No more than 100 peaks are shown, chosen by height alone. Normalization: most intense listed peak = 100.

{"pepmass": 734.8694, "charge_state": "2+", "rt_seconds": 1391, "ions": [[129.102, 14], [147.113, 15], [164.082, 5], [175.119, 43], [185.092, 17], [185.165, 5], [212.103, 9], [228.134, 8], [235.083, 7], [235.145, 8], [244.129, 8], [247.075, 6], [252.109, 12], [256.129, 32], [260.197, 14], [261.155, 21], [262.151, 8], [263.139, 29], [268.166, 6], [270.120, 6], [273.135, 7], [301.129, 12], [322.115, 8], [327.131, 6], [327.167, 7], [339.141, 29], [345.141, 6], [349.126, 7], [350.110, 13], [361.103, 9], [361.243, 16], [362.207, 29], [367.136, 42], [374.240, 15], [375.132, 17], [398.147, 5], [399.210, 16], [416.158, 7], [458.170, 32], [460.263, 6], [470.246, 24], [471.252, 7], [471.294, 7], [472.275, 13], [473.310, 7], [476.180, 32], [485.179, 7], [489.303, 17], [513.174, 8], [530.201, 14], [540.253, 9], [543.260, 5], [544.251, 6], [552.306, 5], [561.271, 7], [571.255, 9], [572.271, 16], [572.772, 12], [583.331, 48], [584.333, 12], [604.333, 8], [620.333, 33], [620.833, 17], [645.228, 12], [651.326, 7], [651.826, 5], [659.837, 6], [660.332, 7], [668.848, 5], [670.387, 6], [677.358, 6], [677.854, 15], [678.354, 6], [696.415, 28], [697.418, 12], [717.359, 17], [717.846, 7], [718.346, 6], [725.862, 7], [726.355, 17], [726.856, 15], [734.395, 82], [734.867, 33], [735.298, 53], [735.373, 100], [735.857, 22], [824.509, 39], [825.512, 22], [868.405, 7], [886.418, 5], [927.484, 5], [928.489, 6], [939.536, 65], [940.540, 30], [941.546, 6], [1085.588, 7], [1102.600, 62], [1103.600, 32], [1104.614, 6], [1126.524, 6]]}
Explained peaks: [(175.12, "y(1) +R"), (262.15, "y(2) +S"), (399.21, "y(3) +H"), (470.25, "y(4) +A"), (583.33, "y(5) +L"), (696.42, "y(6) +I"), (824.51, "y(7) +K"), (939.54, "y(8) +D"), (1102.60, "y(9) +Y"), (620.33, "y(10)^2 +H"), (677.36, "y(11)^2 +N"), (367.14, "b(3) +N[+0.9840]NH"), (530.20, "b(4) +Y"), (645.23, "b(5) +D"), (668.85, "y(11)-NH3^2"), (349.13, "b(3)-H2O"), (350.11, "b(3)-NH3"), (513.17, "b(4)-NH3"), (339.14, "a(3)"), (725.86, "precursor-H2O^2"), (726.36, "precursor-NH3^2"), (734.87, "precursor^2"), (244.13, "int(DK)"), (252.11, "int(NH)"), (273.14, "int(HY-CO)"), (301.13, "int(HY)"), (416.16, "int(HYD)"), (544.25, "int(HYDK)"), (471.25, "y(4)+i"), (584.33, "y(5)+i"), (620.83, "y(10)^2+i"), (697.42, "y(6)+i"), (726.86, "precursor-NH3^2+i"), (825.51, "y(7)+i"), (940.54, "y(8)+i"), (941.55, "y(8)+2i"), (1103.60, "y(9)+i")]
Interpretation: N[+0.9840]NHYDKILAHSR, low; else NN[+0.9840]HYDKILAHSR, low
Taxon: Homo sapiens | Neutral mass: 1467.724 Da

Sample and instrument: Species: Homo sapiens. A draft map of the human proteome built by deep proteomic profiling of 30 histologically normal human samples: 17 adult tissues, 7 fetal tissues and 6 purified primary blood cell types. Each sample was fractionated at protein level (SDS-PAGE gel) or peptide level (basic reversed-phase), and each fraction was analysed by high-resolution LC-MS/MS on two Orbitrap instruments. Sample details: clinical group: histologically normal; time: fetal; material: ovary; extract: basic reversed-phase peptide fractionation; method: basic reversed-phase fractionation, LTQ Orbitrap Elite; fraction: 05. Fragmentation was done with HCD.